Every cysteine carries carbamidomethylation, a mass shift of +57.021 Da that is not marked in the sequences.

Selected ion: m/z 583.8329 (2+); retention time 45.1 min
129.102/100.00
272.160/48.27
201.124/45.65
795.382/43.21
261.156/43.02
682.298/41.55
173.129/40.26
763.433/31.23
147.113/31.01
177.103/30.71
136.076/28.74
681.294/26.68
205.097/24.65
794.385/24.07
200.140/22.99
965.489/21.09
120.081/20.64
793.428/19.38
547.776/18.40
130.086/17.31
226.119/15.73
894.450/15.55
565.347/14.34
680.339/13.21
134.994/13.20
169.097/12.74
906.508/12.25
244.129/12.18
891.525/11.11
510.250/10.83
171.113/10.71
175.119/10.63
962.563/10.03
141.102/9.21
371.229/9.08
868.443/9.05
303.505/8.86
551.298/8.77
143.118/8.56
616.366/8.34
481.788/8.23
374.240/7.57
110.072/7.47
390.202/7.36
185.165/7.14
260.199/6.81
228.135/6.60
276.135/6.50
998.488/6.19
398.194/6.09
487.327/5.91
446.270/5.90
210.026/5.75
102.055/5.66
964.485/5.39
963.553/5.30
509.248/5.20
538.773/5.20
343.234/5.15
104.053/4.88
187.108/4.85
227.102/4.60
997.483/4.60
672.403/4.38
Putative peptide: GFAKFQ[Deamidated]IINK (very strong, 99%)
Formula: C56H87N13O14
Calculated mass: 1165.6495 Da
Precursor mass error: +1.5 ppm
Protein: Phage tail tube protein (KB449_26450, A0ABT6TNU8)
Position in protein: 73-82
Neutral mass: 1165.651 Da
Residues the ladder does not order: G1-F2
Labelled peaks: 120.081 imm(F); 129.102 y1-H2O; 130.086 y1-NH3; 147.113 y1; 177.103 a2; 205.097 b2; 244.129 y2-NH3; 261.156 y2; 276.135 b3; 374.240 y3; 390.202 internal FQ[Deamidated]I; 446.270 y7++; 481.788 y8++; 487.327 y4; 551.298 b5; 616.366 y5; 680.339 b6; 763.433 y6; 793.428 b7; 891.525 y7; 906.508 b8; 962.563 y8

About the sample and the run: organism=Cohnella sp. Recorded for this sample: strain: 56 VKM B-36720; genome: JAZDQE000000000; material: culture supernatant (secretome); extract: in-gel tryptic digest. Proteolysis: trypsin. Spectra from Q Exactive HF, fragmentation method HCD.